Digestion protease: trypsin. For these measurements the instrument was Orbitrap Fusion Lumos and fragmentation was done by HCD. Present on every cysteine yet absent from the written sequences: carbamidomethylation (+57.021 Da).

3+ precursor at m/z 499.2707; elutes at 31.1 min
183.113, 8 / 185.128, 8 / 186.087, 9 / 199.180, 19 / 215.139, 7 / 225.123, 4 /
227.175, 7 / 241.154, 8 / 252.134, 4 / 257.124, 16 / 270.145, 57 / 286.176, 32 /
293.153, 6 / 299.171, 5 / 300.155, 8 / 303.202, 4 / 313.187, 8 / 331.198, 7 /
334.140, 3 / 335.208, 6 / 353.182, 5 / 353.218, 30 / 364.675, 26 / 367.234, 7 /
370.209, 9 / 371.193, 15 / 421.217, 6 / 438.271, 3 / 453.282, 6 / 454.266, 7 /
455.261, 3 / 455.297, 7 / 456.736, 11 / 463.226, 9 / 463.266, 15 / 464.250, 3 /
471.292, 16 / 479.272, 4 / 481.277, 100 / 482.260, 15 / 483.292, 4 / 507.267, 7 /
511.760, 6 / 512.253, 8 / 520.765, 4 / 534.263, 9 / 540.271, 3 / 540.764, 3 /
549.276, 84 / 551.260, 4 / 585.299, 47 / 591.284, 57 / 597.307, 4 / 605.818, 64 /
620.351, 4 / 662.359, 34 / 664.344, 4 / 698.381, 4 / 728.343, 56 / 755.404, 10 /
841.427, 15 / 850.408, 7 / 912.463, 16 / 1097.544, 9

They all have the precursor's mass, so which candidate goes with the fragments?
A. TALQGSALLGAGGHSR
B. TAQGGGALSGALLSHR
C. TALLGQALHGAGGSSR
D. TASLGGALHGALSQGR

C. b and y ions matched in the spectrum: 3 for A, 2 for B, 15 for C and 1 for D.

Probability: 99%
Fragment ions:
463.226 y5
534.263 y6
591.284 y7
728.343 y8
364.675 y8++
841.427 y9
421.217 y9++
912.463 y10
456.736 y10++
520.765 y11++
1097.544 y12
549.276 y12++
605.818 y13++
662.359 y14++
286.176 b3
511.760 y11-H2O++
512.253 y11-NH3++
540.271 y12-H2O++
540.764 y12-NH3++
597.307 y13-NH3++
438.271 b5-H2O
185.128 int AL
186.087 int GQ
199.180 int LL-CO
227.175 int LL
257.124 int GQA
299.171 int LGQ
313.187 int QAL
370.209 int LGQA